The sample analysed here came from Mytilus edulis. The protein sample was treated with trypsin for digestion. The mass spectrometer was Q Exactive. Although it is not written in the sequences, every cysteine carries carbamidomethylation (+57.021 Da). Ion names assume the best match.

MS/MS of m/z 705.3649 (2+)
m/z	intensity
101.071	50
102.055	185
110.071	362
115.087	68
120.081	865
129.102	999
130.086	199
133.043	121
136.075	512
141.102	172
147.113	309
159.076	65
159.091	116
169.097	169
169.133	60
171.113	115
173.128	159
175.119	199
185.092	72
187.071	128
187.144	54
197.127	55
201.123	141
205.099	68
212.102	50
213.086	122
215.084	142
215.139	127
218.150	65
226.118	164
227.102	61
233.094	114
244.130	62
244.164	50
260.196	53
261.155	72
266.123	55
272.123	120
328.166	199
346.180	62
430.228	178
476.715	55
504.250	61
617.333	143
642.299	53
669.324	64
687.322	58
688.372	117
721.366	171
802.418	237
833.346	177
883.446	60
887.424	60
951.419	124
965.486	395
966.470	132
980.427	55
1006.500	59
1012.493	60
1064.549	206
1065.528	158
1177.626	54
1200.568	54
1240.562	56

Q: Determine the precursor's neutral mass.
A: Evaluating 2 × (m/z − 1.00728) gives 1408.715 Da.

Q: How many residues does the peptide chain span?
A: It contains 12 residues.

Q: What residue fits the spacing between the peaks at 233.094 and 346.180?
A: The two peaks differ by 113.086; this matches leucine or isoleucine (L/I), residue mass 113.084.

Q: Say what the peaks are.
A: Q immonium = 101.071; Y immonium = 136.075; y1+ = 175.119; a2+ = 205.099; b2-H2O+ = 215.084; b2+ = 233.094; b3-H2O+ = 328.166; b3+ = 346.180; y4+ = 504.250; y5+ = 617.333; y6+ = 688.372; y7+ = 802.418; y8+ = 965.486; y9+ = 1064.549; y10+ = 1177.626

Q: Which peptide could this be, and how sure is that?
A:
#1 MTIVYNALSNQR - 99%

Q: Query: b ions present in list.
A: b2 and b3.